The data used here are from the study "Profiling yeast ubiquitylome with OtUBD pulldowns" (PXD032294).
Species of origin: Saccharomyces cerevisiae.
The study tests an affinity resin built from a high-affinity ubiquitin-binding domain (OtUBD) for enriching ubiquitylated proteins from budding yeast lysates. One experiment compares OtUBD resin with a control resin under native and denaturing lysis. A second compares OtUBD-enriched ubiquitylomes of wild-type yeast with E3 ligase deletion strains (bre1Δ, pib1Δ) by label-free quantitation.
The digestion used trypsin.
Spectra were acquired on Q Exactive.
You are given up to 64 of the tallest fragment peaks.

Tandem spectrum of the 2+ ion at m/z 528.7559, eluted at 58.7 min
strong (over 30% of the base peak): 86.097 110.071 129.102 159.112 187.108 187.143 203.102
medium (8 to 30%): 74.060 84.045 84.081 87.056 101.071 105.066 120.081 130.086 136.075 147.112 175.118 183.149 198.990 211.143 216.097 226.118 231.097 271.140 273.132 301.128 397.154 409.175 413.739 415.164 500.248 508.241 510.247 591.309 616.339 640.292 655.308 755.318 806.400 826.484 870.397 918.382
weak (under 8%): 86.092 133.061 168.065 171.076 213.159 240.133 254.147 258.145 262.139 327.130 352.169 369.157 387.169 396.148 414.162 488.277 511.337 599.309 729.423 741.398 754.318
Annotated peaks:
- y1, 147.11
- y2, 262.14
- y3, 409.18
- y4, 508.24
- y5, 655.31
- y7, 870.40
- b2, 187.11
- y1-H2O, 129.10
- y1-NH3, 130.09
- y5-CH4SO, 591.31
- y7-CH4SO, 806.40
- a2, 159.11
- imm(Q-NH3), 84.05
- imm(K-NH3), 84.08
- imm(Q), 101.07
- imm(F), 120.08
Proposed peptide: SVSQFVM[Oxidation]DK - 99%
PTMs: oxidation on M7 | Calculated monoisotopic mass: 1055.4957 Da | Precursor mass error: +1.4 ppm | Bond coverage: 6 of 8 | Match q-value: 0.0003 | Protein's organism: Saccharomyces cerevisiae | Neutral mass: 1055.497 Da